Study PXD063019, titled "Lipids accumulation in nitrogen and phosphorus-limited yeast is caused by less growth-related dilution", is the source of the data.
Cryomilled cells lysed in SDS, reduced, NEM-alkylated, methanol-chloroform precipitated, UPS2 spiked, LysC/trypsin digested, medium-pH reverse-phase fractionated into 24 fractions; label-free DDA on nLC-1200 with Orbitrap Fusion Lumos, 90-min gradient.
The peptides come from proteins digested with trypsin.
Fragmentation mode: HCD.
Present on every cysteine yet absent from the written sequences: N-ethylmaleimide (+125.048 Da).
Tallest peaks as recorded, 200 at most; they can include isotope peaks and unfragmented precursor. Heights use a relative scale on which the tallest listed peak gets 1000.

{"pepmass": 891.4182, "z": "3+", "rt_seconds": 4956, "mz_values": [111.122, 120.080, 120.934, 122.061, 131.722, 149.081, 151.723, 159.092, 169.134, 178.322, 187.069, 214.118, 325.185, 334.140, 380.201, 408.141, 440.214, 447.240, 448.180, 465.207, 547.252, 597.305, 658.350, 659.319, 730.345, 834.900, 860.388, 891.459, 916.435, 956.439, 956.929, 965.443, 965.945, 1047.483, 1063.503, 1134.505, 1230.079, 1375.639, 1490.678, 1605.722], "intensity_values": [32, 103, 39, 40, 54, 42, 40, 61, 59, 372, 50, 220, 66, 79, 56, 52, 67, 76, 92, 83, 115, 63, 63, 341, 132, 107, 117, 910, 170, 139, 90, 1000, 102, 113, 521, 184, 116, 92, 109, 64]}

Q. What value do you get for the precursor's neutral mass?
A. Using (m/z − 1.00728) × 3, the mass is 2671.233 Da.

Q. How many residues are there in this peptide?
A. 23 amino acid residues.

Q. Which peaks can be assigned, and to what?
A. 447.240 = y3, 659.319 = y5, 730.345 = y6, 916.435 = y7, 1047.483 = y8, 1134.505 = y9, 1375.639 = y11, 1490.678 = y12, 1605.722 = y13, 860.388 = y14^2+, 965.443 = y16^2+, 1063.503 = y18^2+, 1230.079 = y21^2+, 214.118 = b2, 547.252 = b5, 956.439 = y16-H2O^2+, 956.929 = y16-NH3^2+, 334.140 = int(FGE), 440.214 = int(PLND), 448.180 = int(NFGE), 120.080 = immonium F, 159.092 = immonium W, 965.945 = y16^2+ isotope

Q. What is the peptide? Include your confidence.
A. VNFGEPVPLNDDLQSMWAPDYHK - confident

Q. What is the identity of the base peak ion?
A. That's y16^2+ at m/z 965.443, in other words the last 16 residues (PLNDDLQSMWAPDYHK), charge 2+.